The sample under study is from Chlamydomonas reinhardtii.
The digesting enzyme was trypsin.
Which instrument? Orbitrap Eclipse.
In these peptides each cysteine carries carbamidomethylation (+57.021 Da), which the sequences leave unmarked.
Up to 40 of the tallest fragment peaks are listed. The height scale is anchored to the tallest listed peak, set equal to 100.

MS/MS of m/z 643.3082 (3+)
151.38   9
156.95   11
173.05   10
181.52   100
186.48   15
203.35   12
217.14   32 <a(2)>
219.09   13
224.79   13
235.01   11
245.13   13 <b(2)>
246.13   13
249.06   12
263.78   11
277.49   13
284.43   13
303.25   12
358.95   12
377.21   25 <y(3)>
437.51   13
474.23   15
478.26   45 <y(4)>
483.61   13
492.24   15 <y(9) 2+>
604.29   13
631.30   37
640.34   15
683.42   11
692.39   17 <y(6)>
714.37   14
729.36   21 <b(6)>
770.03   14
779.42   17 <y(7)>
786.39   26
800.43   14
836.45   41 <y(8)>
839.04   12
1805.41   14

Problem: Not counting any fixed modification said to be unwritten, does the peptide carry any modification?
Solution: Yes. Present: oxidation on M9.

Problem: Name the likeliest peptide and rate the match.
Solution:
- MLDQQLSEM[Oxidation]GSTLTTTR | 0.99

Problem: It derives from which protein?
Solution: Outer dynein arm protein 1 (ODA1, A8JF70), residues 96 to 112.

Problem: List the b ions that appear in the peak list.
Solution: b2 and b6.

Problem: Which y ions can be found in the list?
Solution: y3, y4, y6, y7, y8 and y9.